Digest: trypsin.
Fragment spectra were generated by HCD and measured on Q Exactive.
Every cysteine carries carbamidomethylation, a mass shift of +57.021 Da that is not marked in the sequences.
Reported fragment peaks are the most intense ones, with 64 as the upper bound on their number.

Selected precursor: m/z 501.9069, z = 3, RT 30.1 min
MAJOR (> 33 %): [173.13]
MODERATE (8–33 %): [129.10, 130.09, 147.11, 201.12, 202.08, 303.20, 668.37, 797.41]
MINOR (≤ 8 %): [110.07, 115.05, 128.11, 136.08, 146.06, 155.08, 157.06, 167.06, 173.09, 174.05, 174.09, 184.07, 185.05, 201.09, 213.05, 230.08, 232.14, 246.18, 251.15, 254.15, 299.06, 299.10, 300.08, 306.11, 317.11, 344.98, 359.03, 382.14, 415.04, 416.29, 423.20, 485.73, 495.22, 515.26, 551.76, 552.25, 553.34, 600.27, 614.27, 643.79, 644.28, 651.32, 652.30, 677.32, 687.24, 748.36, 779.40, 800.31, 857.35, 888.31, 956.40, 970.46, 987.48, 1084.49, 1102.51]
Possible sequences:
* SLSNDW(+3.99)EDHLGVK [fairly high]
Elemental formula: C64H98N18O24
Monoisotopic mass: 1502.7001 Da
Precursor error: -0.8 ppm
Intensity explained: 76%
Bond coverage: 10 of 12
Measured neutral mass: 1502.699 Da
Order taken from the database: S1-L2, S3-N4
Fragment assignments: immonium H = 110.07 | y1-H2O = 129.10 | y1-NH3 = 130.09 | y1 = 147.11 | a2 = 173.13 | int SN-CO = 174.09 | int SN-H2O = 184.07 | b2 = 201.12 | int SN = 202.08 | int ND = 230.08 | y2 = 246.18 | int HL = 251.15 | int SND-H2O = 299.10 | y3 = 303.20 | int DW(+3.99) = 306.11 | int SND = 317.11 | int EDH = 382.14 | y4 = 416.29 | int DHLG = 423.20 | y8-NH3^2+ = 485.73 | int EDHL = 495.22 | y9^2+ = 551.76 | y5 = 553.34 | y10-NH3^2+ = 600.27 | y11-NH3^2+ = 643.79 | y11^2+ = 652.30 | y6 = 668.37 | y7-H2O = 779.40 | y7 = 797.41 | y8-NH3 = 970.46 | y8 = 987.48 | y9-H2O = 1084.49 | y9 = 1102.51